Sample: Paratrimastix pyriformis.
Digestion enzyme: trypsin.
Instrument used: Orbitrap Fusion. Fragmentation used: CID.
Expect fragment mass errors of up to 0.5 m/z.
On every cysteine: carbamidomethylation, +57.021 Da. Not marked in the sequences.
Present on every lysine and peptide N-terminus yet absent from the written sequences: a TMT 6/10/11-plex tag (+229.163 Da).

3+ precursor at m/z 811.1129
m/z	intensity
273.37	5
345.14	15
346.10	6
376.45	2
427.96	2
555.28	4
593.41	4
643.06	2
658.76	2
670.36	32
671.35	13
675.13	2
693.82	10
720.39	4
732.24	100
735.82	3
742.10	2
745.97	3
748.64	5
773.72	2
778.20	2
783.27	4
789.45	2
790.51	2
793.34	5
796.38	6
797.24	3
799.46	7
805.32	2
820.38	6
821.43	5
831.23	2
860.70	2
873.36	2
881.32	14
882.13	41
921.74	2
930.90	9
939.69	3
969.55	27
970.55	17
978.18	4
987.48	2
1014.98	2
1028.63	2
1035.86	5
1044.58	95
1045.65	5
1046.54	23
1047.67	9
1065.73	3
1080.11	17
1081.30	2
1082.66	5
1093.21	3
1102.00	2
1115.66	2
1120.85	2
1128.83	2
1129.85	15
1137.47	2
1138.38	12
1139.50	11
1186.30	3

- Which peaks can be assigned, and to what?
  y3 or b1 = 345.14 | b4 = 670.36 | b4 13C = 671.35 | b10^2 = 693.82 | y12^2 = 732.24 | b11^2 = 742.10 | y13^2 = 789.45 | y7 = 820.38 | y15^2 = 881.32 | b14^2 = 930.90 | b7 = 969.55 | b7 13C = 970.55 | y9 = 1046.54 | y9 13C = 1047.67 | b8 = 1082.66

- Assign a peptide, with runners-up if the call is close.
  #1 DPIDLADLFRPETFLNAVR, 0.99

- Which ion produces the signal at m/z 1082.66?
  The ion b8 gives the peak at m/z 1082.66; it corresponds to the first 8 residues (DPIDLADL), charge 1+.

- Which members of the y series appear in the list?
  y7, y9, y12, y13 and y15.

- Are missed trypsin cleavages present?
  None were missed.

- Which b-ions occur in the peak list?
  b4, b7, b8, b10, b11 and b14.